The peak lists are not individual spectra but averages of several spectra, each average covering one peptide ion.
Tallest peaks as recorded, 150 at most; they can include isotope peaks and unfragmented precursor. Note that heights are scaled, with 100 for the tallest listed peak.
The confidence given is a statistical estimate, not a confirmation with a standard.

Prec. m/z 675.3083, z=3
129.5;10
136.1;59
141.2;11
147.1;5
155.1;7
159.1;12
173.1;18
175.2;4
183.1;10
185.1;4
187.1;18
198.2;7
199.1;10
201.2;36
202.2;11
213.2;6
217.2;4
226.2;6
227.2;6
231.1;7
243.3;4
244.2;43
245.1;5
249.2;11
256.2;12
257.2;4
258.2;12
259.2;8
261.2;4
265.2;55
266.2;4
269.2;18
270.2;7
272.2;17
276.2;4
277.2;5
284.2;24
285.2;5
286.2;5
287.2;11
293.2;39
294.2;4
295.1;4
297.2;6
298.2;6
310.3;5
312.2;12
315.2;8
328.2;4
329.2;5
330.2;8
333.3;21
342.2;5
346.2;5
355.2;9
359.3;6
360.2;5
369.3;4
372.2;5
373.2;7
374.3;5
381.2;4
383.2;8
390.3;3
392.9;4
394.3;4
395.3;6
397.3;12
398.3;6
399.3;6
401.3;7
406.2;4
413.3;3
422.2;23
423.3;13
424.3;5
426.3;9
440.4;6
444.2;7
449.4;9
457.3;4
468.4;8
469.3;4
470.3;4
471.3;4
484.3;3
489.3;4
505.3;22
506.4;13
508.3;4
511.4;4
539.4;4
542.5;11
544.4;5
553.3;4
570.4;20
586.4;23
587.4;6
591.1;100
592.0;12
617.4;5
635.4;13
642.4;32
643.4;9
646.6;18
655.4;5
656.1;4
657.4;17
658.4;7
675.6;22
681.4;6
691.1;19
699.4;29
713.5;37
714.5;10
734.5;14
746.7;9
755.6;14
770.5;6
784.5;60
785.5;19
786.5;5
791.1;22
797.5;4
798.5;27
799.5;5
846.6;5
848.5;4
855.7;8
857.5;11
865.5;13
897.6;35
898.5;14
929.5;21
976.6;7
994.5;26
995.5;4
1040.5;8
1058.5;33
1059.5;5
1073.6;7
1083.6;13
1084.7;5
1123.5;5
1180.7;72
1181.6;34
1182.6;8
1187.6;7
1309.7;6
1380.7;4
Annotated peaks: y1 (175.2), b2 (187.1), b3-H2O (226.2), b3 (244.2), a4 (287.2), b4 (315.2), y3 (333.3), b5-H2O (426.3), b5 (444.2), y9^2 (449.4), b10^2 (471.3), y5 (505.3), y10^2 (542.5), y11^2 (591.1), y6 (642.4), y6 iso1 (643.4), y12-H2O^2 (646.6), y12^2 (655.4), y13^2 (691.1), y7 (713.5), y7 iso1 (714.5), y14^2 (755.6), y8 (784.5), y8 iso1 (785.5), y15^2 (791.1), y16^2 (855.7), y9 (897.6), y9 iso1 (898.5), y10 (1083.6), y10 iso1 (1084.7), y11 (1180.7), y11 iso1 (1181.6), y12 (1309.7), y13 (1380.7)
ID: ADGAEAEAEPWLAAHGDASR
Match confidence: 99%
Alternatives: none in contention
Molecular formula: C85H126N26O32
Intensity explained: 38%
Cleavages seen: 16 of 19
Residues whose order the peaks leave open: A1-D2, G16-D17, A18-S19

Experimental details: Species: Zea mays. Note that fragmentation was by HCD. Expect fragment mass errors of up to 0.5 m/z.